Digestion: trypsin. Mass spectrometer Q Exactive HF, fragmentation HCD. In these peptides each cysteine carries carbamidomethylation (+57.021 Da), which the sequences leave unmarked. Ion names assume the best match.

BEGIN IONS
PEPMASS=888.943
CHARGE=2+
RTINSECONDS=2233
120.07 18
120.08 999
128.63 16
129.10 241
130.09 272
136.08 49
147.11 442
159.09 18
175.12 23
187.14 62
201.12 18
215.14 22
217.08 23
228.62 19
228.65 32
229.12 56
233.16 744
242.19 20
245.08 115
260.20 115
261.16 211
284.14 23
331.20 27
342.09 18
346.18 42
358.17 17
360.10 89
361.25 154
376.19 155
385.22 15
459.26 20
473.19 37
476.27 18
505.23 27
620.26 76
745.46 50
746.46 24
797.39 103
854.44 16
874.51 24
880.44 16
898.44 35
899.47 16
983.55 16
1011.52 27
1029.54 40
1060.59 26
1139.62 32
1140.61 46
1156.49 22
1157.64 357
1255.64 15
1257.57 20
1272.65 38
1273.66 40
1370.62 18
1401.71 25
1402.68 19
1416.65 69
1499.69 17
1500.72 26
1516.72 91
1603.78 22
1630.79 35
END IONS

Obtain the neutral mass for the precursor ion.
The value is 1775.871 Da, the product of (m/z − 1.00728) and 2.

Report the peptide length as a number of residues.
Residue count: 14.

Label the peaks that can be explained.
immonium F 120.08 | y1-H2O 129.10 | y1-NH3 130.09 | y1 147.11 | immonium W 159.09 | internal TL-CO 187.14 | internal LD-CO 201.12 | internal TL 215.14 | internal DT 217.08 | internal LD 229.12 | a2 233.16 | y2-H2O 242.19 | internal DE 245.08 | y2 260.20 | b2 261.16 | internal PW 284.14 | internal DED-H2O 342.09 | internal DED 360.10 | y3 361.25 | b3 376.19 | internal RLD 385.22 | internal LDED 473.19 | y4 476.27 | b4 505.23 | b5 620.26 | y6 745.46 | internal PWERLD 797.39 | y7 874.51 | parent-NH3^2 880.44 | y8 1060.59 | y9-H2O 1139.62 | y9-NH3 1140.61 | y9 1157.64 | y10-NH3 1255.64 | y10 1272.65 | y10 isotope 1273.66 | y11 1401.71 | b11 1416.65 | b12-H2O 1499.69 | y12 1516.72 | b13 1630.79

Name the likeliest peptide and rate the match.
FLDEDPWERLDTLK
Match probability: 99%

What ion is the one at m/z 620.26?
Ion b5 is the peak at m/z 620.26: the first 5 residues (FLDED), charge 1+.